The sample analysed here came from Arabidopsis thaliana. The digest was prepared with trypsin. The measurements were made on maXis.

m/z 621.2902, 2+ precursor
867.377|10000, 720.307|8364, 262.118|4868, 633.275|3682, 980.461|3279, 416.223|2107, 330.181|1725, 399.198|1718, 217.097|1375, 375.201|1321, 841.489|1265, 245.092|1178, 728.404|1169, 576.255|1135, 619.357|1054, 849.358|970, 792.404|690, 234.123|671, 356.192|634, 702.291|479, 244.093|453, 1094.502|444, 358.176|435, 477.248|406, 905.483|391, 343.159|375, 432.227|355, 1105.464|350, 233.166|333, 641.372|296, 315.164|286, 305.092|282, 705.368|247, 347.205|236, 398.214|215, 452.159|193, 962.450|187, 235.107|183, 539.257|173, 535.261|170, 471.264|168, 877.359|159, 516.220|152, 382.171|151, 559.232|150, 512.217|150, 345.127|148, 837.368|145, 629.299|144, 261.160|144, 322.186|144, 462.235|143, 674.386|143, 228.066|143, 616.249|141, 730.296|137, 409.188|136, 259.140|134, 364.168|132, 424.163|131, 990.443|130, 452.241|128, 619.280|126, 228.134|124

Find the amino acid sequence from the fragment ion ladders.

Precursor: m/z 621.2902; charge: 2+; neutral mass: 1240.566 Da.

y series, C-terminal residue first, counted from water plus a proton (19.018):
y 416.223: +397.205 = unidentified residues
y 576.255: +160.032 = C(+57.02)
y 633.275: +57.020 = G
y 720.307: +87.032 = S
y 867.377: +147.070 = F
y 980.461: +113.084 = L/I
y 1094.502: +114.041 = N
End of the y ladder to MH+: 147.07 = F

b series, read from the N-terminus, starting from a proton (1.007):
b2 262.118: +261.111 = perhaps F + N (order unknown)
b3 375.201: +113.083 = L/I

Putting the steps together: FNLFSGC(cam)<gap 397.205>. This is not a full sequence. I and L are not distinguished.

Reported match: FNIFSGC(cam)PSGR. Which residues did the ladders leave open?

397.205: PSGR, 397.207 by calculation
The peptide's calculated mass is 1240.566 Da.

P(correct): 99%
Assignments: 416.22 -> y4; 576.26 -> y5 +C(cam); 633.28 -> y6 +G; 720.31 -> y7 +S; 867.38 -> y8 +F; 980.46 -> y9 +I; 1094.50 -> y10 +N; 262.12 -> b2 +FN; 375.20 -> b3 +I; 398.21 -> y4-H2O; 399.20 -> y4-NH3; 559.23 -> y5-NH3; 616.25 -> y6-NH3; 702.29 -> y7-H2O; 849.36 -> y8-H2O; 962.45 -> y9-H2O; 245.09 -> b2-NH3; 358.18 -> b3-NH3; 234.12 -> a2; 347.21 -> a3; 217.10 -> internal-FS-H2O; 228.13 -> internal-NI; 233.17 -> internal-IF-CO; 235.11 -> internal-FS; 261.16 -> internal-IF; 305.09 -> internal-SGC(cam); 452.16 -> internal-FSGC(cam); 462.24 -> internal-NIFS